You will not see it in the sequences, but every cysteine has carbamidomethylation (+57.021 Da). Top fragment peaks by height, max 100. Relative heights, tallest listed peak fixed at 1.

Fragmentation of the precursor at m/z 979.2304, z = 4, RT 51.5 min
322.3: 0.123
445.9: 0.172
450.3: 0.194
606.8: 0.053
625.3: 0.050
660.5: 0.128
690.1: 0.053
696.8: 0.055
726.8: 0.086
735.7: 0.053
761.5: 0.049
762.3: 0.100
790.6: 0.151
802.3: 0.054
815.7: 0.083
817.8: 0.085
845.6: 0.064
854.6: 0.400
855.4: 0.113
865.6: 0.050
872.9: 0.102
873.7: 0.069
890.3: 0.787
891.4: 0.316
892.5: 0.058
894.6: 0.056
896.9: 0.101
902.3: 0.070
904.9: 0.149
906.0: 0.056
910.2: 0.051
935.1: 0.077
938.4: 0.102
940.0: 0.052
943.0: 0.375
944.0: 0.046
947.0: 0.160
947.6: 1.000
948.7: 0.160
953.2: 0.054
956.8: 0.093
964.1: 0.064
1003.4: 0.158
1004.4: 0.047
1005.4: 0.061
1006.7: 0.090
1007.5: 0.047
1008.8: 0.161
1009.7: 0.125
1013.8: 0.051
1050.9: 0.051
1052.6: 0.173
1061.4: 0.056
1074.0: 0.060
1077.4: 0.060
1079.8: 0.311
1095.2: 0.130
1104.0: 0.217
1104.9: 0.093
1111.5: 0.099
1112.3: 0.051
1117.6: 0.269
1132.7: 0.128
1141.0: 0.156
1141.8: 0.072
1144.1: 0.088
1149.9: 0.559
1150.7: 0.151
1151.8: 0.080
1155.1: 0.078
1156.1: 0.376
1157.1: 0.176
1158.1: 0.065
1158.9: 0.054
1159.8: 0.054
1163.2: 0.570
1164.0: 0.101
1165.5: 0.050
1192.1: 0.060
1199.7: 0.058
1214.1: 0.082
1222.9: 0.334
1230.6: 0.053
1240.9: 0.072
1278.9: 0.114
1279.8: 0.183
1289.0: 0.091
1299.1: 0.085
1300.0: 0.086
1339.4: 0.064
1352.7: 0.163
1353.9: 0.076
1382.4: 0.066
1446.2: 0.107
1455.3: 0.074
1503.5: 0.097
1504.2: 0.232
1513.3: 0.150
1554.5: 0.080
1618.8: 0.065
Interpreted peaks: 947.6 -> y15²⁺, 890.3 -> y7, 1163.2 -> y28³⁺, 854.6 -> y13²⁺, 1222.9 -> y19²⁺, 891.4 -> y7 13C, 1079.8 -> y26³⁺, 1117.6 -> y27³⁺ or b28³⁺, 1104.0 -> b19²⁺, 450.3 -> y3, 445.9 -> y7²⁺, 1352.7 -> y21²⁺, 1141.0 -> y18²⁺, 790.6 -> y12²⁺, 1095.2 -> b19-H2O²⁺, 660.5 -> y10²⁺ or b6-H2O, 1278.9 -> y20²⁺, 1446.2 -> b24-H2O²⁺, 1111.5 -> b10, 815.7 -> y19³⁺, 1455.3 -> b24²⁺, 1005.4 -> y8, 894.6 -> b8, 1112.3 -> b10 13C
Likeliest peptide: EGLKHISEGCVFIYCQVGEKPYWKDPNNDFRK
Reliability: near certain, 99%
Alternative assignments: none found
Mods: only the fixed ones; Molecular formula: C176H261N47O51S2; Calculated mass: 3912.8716 Da; Error: +5.3 ppm; Cleavages seen: 14 of 31; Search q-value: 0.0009; From protein: Thioredoxin domain-containing protein 17 (TXNDC17, Q9BRA2); Measured neutral mass: 3912.892 Da

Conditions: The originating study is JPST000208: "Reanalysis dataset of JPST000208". Sample source (organism): Homo sapiens. Experimental condition: material: cultured cells; health: colorectal cancer; mixed cell lines: SW480 (non-metastatic) and SW620 (metastatic). Protease: trypsin. Tandem mass spectra were obtained on LTQ Orbitrap Velos. Fragment masses are of low resolution, good to about 0.5 m/z.